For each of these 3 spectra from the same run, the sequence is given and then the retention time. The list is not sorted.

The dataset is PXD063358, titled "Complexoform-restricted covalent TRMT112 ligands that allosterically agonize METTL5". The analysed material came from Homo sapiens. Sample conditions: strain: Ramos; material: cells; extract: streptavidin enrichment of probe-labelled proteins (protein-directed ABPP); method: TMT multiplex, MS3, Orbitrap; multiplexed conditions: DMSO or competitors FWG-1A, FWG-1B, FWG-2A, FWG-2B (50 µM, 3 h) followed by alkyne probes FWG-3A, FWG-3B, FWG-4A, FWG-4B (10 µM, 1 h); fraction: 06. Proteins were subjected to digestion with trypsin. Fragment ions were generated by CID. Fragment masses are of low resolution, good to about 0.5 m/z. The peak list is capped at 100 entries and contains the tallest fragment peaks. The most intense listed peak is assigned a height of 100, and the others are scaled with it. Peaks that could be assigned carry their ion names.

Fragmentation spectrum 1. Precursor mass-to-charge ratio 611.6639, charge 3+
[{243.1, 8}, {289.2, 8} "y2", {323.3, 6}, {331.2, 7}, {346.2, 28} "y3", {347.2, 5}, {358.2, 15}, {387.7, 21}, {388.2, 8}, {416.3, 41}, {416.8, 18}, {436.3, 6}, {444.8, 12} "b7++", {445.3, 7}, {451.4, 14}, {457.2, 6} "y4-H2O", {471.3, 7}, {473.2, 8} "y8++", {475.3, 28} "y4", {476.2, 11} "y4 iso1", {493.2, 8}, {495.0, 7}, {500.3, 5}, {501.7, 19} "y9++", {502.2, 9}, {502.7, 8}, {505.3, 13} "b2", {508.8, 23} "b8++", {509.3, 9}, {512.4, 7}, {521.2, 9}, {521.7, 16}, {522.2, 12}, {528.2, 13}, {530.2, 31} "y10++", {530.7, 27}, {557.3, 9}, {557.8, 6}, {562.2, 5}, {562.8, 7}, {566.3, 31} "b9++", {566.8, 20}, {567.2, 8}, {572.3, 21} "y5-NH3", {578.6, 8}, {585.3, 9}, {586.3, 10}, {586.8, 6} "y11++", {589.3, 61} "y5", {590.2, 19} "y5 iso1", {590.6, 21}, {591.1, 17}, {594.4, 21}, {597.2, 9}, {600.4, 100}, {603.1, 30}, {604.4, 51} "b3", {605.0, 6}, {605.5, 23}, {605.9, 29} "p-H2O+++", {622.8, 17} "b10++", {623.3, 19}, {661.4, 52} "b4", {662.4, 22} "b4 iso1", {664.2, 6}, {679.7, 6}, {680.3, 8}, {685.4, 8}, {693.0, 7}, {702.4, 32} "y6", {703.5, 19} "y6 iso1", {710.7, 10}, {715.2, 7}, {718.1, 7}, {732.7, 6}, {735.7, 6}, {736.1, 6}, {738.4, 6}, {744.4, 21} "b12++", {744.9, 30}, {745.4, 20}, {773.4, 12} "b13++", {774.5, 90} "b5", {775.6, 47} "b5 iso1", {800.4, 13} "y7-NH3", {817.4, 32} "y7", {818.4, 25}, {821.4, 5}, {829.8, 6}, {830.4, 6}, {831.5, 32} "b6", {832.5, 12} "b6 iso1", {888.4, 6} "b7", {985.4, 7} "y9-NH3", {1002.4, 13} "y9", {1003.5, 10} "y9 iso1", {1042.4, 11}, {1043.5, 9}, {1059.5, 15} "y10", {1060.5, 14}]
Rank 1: [TMTpro]-SLVGIGGQDLNEGNR 99%
RT: 56.3 min

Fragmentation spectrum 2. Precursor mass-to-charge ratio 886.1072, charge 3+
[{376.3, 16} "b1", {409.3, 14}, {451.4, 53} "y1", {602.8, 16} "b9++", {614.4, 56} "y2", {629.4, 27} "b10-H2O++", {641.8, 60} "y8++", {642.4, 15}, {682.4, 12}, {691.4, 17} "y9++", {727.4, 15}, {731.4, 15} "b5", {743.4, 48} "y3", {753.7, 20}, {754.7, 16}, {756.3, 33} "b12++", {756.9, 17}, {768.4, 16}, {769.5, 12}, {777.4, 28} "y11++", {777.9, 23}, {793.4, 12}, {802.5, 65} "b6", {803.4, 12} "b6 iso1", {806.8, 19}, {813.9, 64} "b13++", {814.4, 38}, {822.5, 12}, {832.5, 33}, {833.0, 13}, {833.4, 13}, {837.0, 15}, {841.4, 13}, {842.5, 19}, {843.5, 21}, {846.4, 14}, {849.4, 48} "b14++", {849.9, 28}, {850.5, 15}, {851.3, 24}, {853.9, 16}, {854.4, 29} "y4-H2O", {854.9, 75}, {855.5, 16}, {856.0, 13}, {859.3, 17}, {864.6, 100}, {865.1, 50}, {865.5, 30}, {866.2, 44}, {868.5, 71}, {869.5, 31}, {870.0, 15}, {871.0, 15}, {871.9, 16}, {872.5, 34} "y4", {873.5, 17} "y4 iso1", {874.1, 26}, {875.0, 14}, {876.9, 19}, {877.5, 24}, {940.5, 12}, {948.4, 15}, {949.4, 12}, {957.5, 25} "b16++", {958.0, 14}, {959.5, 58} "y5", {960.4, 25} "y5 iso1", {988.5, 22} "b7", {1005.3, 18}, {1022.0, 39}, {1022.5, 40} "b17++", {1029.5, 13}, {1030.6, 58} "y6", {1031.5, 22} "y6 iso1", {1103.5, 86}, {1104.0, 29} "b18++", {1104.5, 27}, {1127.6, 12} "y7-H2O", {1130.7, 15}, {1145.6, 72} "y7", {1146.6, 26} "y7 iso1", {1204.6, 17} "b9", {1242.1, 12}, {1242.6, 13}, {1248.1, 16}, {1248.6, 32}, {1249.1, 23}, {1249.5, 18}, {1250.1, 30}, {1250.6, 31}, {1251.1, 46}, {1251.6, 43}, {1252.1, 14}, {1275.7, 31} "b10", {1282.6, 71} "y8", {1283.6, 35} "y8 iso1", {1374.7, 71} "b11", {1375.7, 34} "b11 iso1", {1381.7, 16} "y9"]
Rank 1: [TMTpro]-ASGPNAWDTAVHDASEEYK[TMTpro] 99%
RT: 71.3 min

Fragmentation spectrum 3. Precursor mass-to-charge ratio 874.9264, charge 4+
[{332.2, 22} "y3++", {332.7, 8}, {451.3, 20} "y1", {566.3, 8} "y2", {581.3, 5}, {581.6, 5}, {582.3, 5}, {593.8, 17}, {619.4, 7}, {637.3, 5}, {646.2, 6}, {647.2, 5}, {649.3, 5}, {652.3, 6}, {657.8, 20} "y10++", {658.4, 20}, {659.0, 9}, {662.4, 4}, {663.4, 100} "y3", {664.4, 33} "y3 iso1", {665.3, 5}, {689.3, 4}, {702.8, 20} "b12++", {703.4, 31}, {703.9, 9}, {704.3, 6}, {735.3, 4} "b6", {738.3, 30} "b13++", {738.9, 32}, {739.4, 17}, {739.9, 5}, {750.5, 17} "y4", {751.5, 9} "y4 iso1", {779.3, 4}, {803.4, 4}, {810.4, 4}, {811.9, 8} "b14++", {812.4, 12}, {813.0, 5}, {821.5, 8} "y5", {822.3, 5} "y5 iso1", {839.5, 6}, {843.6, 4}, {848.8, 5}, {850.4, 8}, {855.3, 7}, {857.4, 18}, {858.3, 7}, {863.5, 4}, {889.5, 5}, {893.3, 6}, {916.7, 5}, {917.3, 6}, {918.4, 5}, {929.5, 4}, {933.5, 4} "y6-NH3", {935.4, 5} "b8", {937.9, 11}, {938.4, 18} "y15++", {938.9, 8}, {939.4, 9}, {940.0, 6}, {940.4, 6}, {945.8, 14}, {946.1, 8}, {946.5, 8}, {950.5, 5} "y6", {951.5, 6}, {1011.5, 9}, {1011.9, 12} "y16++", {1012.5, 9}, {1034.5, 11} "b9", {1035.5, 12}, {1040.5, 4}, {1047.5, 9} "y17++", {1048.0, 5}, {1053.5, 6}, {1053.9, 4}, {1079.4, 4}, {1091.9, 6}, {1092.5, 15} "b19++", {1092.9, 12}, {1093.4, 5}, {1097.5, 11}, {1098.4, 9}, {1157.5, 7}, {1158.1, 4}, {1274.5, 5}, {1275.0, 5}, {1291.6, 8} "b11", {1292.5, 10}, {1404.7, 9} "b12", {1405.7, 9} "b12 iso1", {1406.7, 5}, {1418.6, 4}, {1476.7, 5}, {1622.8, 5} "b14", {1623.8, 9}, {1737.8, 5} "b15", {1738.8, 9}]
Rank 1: NPVNYFAEVEQIAFDPSNM[Oxidation]PPGIEASPDK[TMTpro] 98%
RT: 149.5 min